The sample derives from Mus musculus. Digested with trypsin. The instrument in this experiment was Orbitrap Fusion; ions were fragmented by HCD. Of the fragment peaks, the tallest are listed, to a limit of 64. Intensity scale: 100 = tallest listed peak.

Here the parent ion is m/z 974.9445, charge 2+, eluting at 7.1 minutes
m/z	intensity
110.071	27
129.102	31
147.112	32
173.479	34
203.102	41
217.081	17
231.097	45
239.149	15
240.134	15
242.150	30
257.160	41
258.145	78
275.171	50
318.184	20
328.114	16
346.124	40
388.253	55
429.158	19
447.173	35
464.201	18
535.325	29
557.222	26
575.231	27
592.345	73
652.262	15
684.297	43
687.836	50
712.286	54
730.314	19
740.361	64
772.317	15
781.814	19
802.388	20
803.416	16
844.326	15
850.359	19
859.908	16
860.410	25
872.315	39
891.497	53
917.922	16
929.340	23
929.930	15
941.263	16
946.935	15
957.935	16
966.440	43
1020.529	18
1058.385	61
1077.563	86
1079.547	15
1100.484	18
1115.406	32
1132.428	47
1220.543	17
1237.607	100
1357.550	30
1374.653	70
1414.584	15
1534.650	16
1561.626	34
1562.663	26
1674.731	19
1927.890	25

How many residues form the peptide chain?
16 amino acid residues.

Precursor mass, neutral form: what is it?
It comes to 1947.874 Da, via (m/z − 1.00728) × 2.

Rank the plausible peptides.
TEDTQHC(cam)GEGK(gg)GFLQK 99%

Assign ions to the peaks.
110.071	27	imm(H)
129.102	31	y1-18
147.112	32	y1
173.479	34	none
203.102	41	a2
217.081	17	internal DT
231.097	45	b2
239.149	15	none
240.134	15	none
242.150	30	internal LQ
257.160	41	y2-18
258.145	78	y2-17
275.171	50	y2
318.184	20	none
328.114	16	b3-18
346.124	40	b3
388.253	55	y3
429.158	19	b4-18
447.173	35	b4
464.201	18	none
535.325	29	y4
557.222	26	b5-18
575.231	27	b5
592.345	73	y5
652.262	15	none
684.297	43	a6
687.836	50	y11^2
712.286	54	b6
730.314	19	none
740.361	64	none
772.317	15	b13-18^2
781.814	19	none
802.388	20	y13^2
803.416	16	none
844.326	15	a7
850.359	19	none
859.908	16	y14^2
860.410	25	y14^2 iso1
872.315	39	b7
891.497	53	y7
917.922	16	none
929.340	23	b8
929.930	15	none
941.263	16	none
946.935	15	none
957.935	16	none
966.440	43	prec-17^2
1020.529	18	y8
1058.385	61	b9
1077.563	86	y9
1079.547	15	none
1100.484	18	none
1115.406	32	b10
1132.428	47	none
1220.543	17	none
1237.607	100	y10
1357.550	30	b11
1374.653	70	y11
1414.584	15	b12
1534.650	16	none
1561.626	34	b13
1562.663	26	none
1674.731	19	b14
1927.890	25	none

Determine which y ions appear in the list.
y1, y2, y3, y4, y5, y7, y8, y9, y10, y11, y13 and y14.

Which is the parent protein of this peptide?
Sodium-coupled neutral amino acid transporter 3 (Slc38a3, Q9DCP2), residues 35 to 50.